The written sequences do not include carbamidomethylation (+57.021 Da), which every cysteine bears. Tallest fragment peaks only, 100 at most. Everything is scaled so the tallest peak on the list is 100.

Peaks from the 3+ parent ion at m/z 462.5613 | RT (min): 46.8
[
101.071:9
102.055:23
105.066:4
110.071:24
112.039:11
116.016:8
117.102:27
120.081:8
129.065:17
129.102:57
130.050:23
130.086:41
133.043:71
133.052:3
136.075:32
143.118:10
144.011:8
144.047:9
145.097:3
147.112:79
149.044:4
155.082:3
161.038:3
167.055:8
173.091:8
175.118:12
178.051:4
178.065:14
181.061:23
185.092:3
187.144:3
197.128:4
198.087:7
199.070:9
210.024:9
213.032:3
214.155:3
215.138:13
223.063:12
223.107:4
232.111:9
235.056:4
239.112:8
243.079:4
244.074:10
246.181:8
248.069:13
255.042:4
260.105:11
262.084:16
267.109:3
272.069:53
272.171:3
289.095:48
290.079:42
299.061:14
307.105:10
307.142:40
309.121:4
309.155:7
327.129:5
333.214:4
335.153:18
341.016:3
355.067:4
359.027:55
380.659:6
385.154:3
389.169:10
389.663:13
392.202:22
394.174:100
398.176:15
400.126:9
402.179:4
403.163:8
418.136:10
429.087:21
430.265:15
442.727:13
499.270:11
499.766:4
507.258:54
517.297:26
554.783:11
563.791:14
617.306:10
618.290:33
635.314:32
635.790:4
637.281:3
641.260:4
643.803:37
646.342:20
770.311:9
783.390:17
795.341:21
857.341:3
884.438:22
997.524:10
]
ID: VCEITHESPSVK, 0.99
Mods: only the fixed ones | Monoisotopic mass: 1384.6657 Da | Intensity explained: 34% | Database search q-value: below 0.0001 | Measured neutral mass: 1384.662 Da
Peak labels:
102.06 → imm. E
110.07 → imm. H
129.10 → y1-H2O
130.09 → y1-NH3
133.04 → imm. C(cam)
147.11 → y1
232.11 → a2
246.18 → y2
260.11 → b2
333.21 → y3
385.15 → internal CEI-H2O
392.20 → y7++
403.16 → internal CEI
430.27 → y4
442.73 → y8++
499.27 → y9++
517.30 → y5
554.78 → y10-H2O++
563.79 → y10++
643.80 → y11++
646.34 → y6
783.39 → y7
884.44 → y8
997.52 → y9

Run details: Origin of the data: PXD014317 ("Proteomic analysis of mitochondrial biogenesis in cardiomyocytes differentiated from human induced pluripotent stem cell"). Species listed for the study: Homo sapiens and Mus musculus. Sample conditions: material: heart; time: adult (90 days); extract: mitochondria-enriched protein extract. The proteins had been digested by trypsin. Tandem mass spectra were obtained on Q Exactive.